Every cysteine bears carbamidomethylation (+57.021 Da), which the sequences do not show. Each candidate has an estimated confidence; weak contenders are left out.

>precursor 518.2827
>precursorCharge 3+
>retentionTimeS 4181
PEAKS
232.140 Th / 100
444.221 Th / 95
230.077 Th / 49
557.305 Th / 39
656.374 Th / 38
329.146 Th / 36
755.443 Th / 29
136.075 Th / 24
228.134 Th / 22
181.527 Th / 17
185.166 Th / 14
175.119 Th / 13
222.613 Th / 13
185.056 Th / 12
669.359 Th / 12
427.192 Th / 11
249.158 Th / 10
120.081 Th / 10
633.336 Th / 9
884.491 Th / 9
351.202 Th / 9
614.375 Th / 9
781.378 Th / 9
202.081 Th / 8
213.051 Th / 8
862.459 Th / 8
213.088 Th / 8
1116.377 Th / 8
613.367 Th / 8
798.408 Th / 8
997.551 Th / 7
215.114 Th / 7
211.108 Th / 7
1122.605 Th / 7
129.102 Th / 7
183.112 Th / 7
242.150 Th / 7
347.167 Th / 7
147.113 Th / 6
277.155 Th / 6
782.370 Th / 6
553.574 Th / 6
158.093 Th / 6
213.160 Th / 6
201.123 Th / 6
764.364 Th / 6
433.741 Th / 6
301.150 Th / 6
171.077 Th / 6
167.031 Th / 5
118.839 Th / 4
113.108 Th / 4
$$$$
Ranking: {"DNVINLEVVLPDGR": "99%"}
PTMs: none; Elemental formula: C67H113N19O23; Intensity explained: 72%; Cleavages seen: 10 of 13; Precursor neutral mass: 1551.826 Da; Order taken from the database: D1-N2, I4-L6
Peaks accounted for: 158.093 is y1-17 | 175.119 is y1 | 185.166 is internal-VI-28 | 202.081 is a2 | 213.051 is b2-17 | 213.088 is internal-PD | 213.160 is internal-VI | 215.114 is y2-17 | 222.613 is y4^2 | 228.134 is internal-IN | 230.077 is b2 | 232.140 is y2 | 301.150 is a3 | 329.146 is b3 | 347.167 is y3 | 427.192 is y4-17 | 433.741 is y8-18^2 | 444.221 is y4 | 557.305 is y5 | 656.374 is y6 | 669.359 is b6 | 755.443 is y7 | 781.378 is b7-17 | 798.408 is b7 | 884.491 is y8

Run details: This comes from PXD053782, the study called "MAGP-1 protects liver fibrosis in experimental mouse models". Sample organism: Mus musculus. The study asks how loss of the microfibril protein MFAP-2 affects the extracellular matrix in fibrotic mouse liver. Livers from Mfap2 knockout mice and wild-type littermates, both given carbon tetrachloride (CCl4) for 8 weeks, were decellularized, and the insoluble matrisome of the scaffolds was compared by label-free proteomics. The digestion used trypsin. Data were collected with HCD fragmentation on LTQ Orbitrap Elite.